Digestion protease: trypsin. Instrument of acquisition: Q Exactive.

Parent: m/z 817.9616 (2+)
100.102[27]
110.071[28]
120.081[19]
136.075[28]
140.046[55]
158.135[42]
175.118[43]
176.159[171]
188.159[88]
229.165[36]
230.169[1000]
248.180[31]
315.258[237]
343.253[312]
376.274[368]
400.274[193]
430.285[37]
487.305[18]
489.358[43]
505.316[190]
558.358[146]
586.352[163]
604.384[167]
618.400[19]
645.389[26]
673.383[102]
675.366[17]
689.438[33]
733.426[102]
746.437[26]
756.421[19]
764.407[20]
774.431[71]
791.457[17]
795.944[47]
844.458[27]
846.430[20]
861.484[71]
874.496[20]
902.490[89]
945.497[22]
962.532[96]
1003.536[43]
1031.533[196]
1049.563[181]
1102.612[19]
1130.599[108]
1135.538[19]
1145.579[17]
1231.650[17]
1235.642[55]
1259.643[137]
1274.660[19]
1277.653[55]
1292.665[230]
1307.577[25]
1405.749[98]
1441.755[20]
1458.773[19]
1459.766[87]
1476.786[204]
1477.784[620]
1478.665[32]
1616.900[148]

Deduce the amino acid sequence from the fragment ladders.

The 2+ precursor ion, m/z 817.9616, has neutral mass 1633.909 Da.

y ions: C-terminus first, starting mass water plus a proton (19.018):
y1 376.274: +357.256 = K(+229.16)
y2 505.316: +129.042 = E
y3 604.384: +99.068 = V
y4 733.426: +129.042 = E
y5 861.484: +128.058 = Q
y6 962.532: +101.048 = T
y7 1049.563: +87.031 = S
y8 1235.642: +186.079 = W
y9 1292.665: +57.023 = G
Going from the last y ion to the whole peptide (MH+): 342.25 = L/I with the terminal +229.16

b series, read from the N-terminus, beginning at a proton (1.007):
b1 343.253: +342.246 = L/I with the terminal +229.16
b2 400.274: +57.021 = G
b3 586.352: +186.078 = W
b4 673.383: +87.031 = S
b5 774.431: +101.048 = T
b6 902.490: +128.059 = Q
b7 1031.533: +129.043 = E
b8 1130.599: +99.066 = V
b9 1259.643: +129.044 = E
Last b ion to whole peptide (MH+, less water): 357.26 = K(+229.16)

The peptide (+229.16)-LGWSTQEVEK(+229.16) is the match, with a theoretical mass of 1633.908 Da. The mass differences alone cannot distinguish L from I.

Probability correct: 0.99
Peak assignments: cleaved tag 230.169 | y1+ 376.274 | b1+ 343.253 | a1+ 315.258 | y9+ 1292.665 | b7+ 1031.533 | b2+ 400.274 | y2+ 505.316 | y7+ 1049.563 | y3+ 604.384 | b3+ 586.352 | a3+ 558.358 | b9+ 1259.643 | b8+ 1130.599 | b4+ 673.383 | y4+ 733.426 | y6+ 962.532 | b6+ 902.490 | y5+ 861.484 | b5+ 774.431 | y8+ 1235.642 | a7+ 1003.536 | y5-NH3+ 844.458 | a5+ 746.437 | a4+ 645.389 | y6-NH3+ 945.497 | a6+ 874.496 | y9-H2O+ 1274.660 | a8+ 1102.612 | b5-H2O+ 756.421 | y2-H2O+ 487.305 | a9+ 1231.650